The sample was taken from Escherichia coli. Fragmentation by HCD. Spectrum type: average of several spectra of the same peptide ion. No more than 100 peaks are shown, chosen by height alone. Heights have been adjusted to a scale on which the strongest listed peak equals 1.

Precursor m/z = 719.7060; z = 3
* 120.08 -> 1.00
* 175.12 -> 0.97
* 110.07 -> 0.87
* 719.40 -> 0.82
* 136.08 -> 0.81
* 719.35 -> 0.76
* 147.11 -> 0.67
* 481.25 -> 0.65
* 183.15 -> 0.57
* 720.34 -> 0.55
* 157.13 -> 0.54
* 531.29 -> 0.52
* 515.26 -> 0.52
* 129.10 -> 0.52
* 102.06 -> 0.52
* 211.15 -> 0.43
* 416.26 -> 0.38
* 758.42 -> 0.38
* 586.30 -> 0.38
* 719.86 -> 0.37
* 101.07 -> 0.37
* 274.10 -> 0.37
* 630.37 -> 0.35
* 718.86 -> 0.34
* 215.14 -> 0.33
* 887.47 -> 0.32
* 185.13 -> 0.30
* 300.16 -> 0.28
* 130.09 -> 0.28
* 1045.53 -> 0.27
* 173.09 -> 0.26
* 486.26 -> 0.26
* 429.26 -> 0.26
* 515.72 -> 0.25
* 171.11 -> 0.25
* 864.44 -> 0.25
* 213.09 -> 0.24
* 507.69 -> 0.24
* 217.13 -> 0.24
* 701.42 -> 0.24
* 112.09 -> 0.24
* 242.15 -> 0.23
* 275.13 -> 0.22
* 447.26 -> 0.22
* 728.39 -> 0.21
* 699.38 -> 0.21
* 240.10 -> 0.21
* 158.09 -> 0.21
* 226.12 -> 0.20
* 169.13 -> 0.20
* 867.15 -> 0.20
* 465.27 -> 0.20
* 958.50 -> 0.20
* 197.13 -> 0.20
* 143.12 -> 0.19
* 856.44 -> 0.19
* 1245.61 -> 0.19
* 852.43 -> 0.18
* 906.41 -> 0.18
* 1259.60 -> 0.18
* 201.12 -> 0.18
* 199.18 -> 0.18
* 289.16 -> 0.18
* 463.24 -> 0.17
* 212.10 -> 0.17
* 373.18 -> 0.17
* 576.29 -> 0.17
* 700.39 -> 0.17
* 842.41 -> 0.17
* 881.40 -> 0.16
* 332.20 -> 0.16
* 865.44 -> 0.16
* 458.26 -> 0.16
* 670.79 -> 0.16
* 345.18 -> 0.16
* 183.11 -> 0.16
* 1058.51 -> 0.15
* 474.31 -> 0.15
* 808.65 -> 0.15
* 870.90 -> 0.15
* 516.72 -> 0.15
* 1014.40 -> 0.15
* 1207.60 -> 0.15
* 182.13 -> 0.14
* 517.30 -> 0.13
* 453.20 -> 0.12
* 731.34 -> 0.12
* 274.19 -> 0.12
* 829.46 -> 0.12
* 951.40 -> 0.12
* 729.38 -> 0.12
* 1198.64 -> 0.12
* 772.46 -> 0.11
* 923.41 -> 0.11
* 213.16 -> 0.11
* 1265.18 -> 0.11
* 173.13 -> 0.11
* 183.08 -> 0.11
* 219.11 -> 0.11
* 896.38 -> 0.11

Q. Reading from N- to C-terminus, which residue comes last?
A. R = arginine.

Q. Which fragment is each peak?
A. [(101.07, "imm. Q"), (102.06, "imm. E"), (112.09, "imm. R-NH3"), (158.09, "y1-NH3+"), (175.12, "y1+"), (274.10, "b3+"), (274.19, "y2+"), (345.18, "a4+"), (373.18, "b4+"), (416.26, "y4+"), (458.26, "a5+"), (486.26, "b5+"), (531.29, "y5+"), (630.37, "y6+"), (700.39, "a7+"), (728.39, "b7+"), (758.42, "y7+"), (887.47, "y8+"), (958.50, "y9+"), (1045.53, "y10+"), (1245.61, "y12+")]

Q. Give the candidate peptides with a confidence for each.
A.
* TGDVLLEIAEASAEQVN(deam)AAVR [99%]

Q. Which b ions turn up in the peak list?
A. b3, b4, b5 and b7.

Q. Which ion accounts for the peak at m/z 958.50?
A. Ion y9+ is the peak at m/z 958.50: the last 9 residues (AEQVNAAVR), charge 1+.